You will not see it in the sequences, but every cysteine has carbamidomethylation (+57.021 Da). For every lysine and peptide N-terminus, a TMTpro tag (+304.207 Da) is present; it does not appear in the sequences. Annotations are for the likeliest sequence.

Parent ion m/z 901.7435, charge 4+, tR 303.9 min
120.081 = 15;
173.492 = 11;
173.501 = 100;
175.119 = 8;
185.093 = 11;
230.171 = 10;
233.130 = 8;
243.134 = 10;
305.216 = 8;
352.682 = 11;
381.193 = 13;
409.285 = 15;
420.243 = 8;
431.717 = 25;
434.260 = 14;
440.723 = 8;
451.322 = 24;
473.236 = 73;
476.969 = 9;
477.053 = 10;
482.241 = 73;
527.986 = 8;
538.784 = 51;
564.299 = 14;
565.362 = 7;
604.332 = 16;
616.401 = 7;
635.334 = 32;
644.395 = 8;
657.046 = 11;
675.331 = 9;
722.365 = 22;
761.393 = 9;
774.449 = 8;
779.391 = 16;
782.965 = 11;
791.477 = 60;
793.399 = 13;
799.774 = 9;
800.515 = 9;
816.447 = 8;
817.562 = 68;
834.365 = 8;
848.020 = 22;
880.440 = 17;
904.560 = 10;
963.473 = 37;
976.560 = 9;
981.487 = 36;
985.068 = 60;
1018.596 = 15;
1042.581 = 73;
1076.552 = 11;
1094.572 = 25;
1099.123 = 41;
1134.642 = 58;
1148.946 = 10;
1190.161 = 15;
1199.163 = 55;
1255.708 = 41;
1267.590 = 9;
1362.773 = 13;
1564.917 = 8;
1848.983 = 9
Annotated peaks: none
Likeliest peptide: unassigned
Measured neutral mass: 3602.945 Da

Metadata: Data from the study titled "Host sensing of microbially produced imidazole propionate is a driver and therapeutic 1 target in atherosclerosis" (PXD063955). The specimen is from Mus musculus. Enzymatic digestion was performed using trypsin. Fragment spectra were generated by HCD and measured on Orbitrap Fusion.